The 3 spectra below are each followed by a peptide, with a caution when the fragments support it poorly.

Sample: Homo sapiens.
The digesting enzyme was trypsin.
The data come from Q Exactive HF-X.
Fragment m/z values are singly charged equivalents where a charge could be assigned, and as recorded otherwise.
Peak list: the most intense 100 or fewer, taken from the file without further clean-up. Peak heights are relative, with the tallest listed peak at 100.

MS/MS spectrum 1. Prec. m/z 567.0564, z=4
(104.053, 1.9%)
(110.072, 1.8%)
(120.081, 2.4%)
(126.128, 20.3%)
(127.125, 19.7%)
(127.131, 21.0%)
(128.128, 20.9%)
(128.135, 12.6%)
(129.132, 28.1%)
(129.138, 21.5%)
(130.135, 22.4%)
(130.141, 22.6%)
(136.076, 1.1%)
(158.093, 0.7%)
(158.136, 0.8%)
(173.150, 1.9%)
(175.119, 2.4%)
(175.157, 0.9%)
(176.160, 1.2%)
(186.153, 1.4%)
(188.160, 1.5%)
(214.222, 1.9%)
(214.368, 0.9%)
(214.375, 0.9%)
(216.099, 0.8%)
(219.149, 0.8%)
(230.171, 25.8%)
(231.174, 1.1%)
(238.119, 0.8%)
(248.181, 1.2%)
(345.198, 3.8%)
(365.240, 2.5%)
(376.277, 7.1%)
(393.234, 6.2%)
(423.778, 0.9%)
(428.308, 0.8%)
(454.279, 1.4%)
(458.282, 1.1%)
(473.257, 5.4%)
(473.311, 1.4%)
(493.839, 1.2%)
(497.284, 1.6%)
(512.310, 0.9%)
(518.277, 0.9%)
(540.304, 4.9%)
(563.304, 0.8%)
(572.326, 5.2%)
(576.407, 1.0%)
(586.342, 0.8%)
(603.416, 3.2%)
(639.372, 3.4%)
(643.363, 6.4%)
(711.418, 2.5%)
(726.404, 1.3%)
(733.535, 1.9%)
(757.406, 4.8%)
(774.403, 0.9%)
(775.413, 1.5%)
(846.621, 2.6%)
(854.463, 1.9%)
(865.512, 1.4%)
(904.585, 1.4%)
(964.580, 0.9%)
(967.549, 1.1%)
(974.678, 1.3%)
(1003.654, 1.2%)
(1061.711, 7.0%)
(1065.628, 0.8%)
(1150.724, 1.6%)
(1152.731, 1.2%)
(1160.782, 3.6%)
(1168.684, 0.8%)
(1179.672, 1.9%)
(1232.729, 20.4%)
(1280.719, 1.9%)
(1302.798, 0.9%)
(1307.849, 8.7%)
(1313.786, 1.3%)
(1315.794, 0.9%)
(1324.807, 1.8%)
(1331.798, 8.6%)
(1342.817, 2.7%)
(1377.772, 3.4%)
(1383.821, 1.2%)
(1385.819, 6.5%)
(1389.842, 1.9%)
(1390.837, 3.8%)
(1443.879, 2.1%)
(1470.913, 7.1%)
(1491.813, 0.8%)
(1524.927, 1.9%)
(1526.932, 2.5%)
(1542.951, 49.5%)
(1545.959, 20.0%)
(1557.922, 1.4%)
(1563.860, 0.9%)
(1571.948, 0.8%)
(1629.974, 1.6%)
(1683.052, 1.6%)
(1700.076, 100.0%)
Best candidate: (tmt)-N(deam)QVAMNPTNTVFDAK(tmt)R - 90%
Assigned peaks: 104.053 [imm. M]; 120.081 [imm. F]; 126.128 [reporter ion]; 127.125 [reporter ion]; 127.131 [reporter ion]; 128.128 [reporter ion]; 128.135 [reporter ion]; 129.132 [reporter ion]; 129.138 [reporter ion]; 130.135 [reporter ion]; 130.141 [reporter ion]; 158.093 [y1-17]; 175.119 [y1]; 230.171 [intact tag]; 231.174 [intact tag iso1]; 345.198 [b1]; 473.257 [b2]; 572.326 [b3]; 603.416 [y3]; 643.363 [b4]; 774.403 [b5]; 865.512 [y5]; 964.580 [y6]; 1065.628 [y7]; 1179.672 [y8]; 1280.719 [y9]; 1377.772 [y10]; 1491.813 [y11]

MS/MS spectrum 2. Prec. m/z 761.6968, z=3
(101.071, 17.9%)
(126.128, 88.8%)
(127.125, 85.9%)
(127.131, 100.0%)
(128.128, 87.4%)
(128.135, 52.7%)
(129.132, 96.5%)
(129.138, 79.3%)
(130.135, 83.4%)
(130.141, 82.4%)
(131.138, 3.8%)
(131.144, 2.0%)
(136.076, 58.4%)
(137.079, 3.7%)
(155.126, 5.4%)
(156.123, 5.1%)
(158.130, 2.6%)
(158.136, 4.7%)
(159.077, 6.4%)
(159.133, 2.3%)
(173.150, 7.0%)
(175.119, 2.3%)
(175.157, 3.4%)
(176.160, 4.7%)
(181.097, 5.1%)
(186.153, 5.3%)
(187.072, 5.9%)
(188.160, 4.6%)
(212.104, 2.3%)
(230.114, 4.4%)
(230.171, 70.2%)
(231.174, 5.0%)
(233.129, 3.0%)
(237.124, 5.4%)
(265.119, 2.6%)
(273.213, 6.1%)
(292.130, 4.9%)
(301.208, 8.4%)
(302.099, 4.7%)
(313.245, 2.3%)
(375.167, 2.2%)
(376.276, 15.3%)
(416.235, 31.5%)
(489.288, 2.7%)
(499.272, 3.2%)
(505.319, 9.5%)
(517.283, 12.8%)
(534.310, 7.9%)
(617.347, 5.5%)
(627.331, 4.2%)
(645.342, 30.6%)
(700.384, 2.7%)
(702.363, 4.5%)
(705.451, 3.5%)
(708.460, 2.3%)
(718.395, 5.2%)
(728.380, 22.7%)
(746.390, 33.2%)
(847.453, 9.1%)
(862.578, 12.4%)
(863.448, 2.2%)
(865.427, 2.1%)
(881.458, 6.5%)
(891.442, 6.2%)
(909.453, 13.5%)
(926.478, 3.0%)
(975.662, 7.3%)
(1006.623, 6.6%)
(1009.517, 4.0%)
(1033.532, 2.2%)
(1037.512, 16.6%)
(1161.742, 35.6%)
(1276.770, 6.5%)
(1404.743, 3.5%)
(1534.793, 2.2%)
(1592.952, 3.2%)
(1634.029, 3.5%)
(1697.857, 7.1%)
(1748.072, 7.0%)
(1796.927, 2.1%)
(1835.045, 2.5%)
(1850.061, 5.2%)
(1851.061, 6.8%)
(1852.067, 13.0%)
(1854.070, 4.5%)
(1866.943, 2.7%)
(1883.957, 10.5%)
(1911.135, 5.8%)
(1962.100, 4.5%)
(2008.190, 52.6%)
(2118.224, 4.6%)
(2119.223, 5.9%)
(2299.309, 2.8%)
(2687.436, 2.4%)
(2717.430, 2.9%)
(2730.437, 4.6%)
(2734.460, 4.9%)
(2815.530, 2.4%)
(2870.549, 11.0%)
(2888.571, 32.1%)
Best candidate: no peptide assigned

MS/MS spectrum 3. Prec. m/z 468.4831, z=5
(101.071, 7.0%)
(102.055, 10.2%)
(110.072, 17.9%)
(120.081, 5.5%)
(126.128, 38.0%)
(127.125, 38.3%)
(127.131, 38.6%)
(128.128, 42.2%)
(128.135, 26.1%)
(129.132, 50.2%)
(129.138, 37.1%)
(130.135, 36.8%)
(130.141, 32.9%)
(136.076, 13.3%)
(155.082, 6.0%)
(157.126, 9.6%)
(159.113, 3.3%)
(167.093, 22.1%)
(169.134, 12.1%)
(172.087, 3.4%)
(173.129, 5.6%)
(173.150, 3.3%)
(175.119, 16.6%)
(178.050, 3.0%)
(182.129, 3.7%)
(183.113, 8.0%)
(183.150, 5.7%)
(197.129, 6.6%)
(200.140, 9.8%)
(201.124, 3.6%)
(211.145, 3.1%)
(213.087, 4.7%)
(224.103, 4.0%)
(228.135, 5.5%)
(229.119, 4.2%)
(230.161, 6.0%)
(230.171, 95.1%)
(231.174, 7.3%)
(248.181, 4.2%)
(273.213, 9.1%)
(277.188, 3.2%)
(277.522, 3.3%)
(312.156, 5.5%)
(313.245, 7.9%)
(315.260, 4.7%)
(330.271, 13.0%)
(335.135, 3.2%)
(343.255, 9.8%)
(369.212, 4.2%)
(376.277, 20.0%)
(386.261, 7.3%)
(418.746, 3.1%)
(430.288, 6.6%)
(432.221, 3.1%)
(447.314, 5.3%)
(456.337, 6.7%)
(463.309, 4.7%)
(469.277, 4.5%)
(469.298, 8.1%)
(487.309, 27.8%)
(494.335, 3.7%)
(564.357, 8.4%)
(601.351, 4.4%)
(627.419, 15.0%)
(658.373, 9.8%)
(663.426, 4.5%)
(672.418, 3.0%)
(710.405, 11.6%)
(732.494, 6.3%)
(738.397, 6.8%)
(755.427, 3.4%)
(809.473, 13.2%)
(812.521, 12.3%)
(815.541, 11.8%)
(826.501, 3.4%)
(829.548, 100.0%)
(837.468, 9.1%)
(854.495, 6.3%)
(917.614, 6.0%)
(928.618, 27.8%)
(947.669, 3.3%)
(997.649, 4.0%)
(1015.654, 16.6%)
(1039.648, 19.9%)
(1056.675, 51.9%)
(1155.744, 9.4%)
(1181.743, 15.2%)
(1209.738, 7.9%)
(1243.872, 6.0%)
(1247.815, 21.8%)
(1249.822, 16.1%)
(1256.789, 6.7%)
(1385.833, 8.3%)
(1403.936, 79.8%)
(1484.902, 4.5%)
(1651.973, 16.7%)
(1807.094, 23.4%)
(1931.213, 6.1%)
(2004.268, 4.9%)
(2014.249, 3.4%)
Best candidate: (tmt)-KENGPVVETVQVPLSK(tmt)R - 55%; K(tmt)ENGPVVETVQVPLSK(tmt)R - 40%
Assigned peaks for the leading candidate: 101.071 [imm. Q]; 102.055 [imm. E]; 126.128 [reporter ion]; 127.125 [reporter ion]; 127.131 [reporter ion]; 128.128 [reporter ion]; 128.135 [reporter ion]; 129.132 [reporter ion]; 129.138 [reporter ion]; 130.135 [reporter ion]; 130.141 [reporter ion]; 175.119 [y1]; 230.171 [intact tag]; 231.174 [intact tag iso1]; 277.188 [y5^3]; 277.522 [y5^3 iso1]; 330.271 [a1]; 369.212 [b5-18^2]; 418.746 [b6-18^2]; 487.309 [b2]; 601.351 [b3]; 658.373 [b4]; 732.494 [y4]; 738.397 [b5-17]; 755.427 [b5]; 812.521 [y5-17]; 826.501 [a6]; 829.548 [y5]; 837.468 [b6-17]; 854.495 [b6]; 928.618 [y6]; 1039.648 [y7-17]; 1056.675 [y7]; 1155.744 [y8]; 1256.789 [y9]; 1385.833 [y10]; 1484.902 [y11]